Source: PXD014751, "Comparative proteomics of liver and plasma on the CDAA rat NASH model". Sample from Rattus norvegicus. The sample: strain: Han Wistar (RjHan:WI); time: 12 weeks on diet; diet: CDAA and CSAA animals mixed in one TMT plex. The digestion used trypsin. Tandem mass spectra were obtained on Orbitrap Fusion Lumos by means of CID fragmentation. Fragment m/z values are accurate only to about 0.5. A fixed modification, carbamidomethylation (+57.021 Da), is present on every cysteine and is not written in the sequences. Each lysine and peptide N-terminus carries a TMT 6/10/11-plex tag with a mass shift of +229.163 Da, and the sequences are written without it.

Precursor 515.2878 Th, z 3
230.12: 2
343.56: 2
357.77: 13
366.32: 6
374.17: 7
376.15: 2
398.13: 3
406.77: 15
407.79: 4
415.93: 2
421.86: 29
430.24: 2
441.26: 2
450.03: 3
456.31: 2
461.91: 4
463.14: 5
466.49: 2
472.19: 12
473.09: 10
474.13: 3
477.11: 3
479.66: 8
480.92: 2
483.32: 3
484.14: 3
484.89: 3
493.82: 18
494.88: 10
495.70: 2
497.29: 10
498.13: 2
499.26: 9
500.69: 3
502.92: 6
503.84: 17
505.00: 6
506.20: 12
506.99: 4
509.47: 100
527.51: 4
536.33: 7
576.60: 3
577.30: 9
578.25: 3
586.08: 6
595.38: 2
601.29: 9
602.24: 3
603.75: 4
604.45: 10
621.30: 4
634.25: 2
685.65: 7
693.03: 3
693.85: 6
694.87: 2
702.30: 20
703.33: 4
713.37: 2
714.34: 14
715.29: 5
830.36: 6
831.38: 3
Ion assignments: 509.47 = precursor-H2O+++; 421.86 = b(5)++; 702.30 = y(6); 406.77 = y(7)-H2O++; 714.34 = b(4); 357.77 = b(4)++; 472.19 = b(6)++; 577.30 = b(3); 601.29 = y(5) or y(10)++; 374.17 = y(3); 830.36 = y(7); 715.29 = b(4) isotope; 703.33 = y(6) isotope; 621.30 = b(9)++; 831.38 = y(7) isotope; 578.25 = b(3) isotope; 430.24 = b(2)
ID: LSFHQTQVAQR (99%)
Calculated monoisotopic mass: 1542.8470 Da
Protein match: FAST kinase domain-containing protein 4 (Tbrg4, Q5M9G9)
Position in protein: 303-313
Taxon: Rattus norvegicus
Observed mass: 1542.842 Da
Residues the ladder does not order: L1-S2, Q7-V8, Q10-R11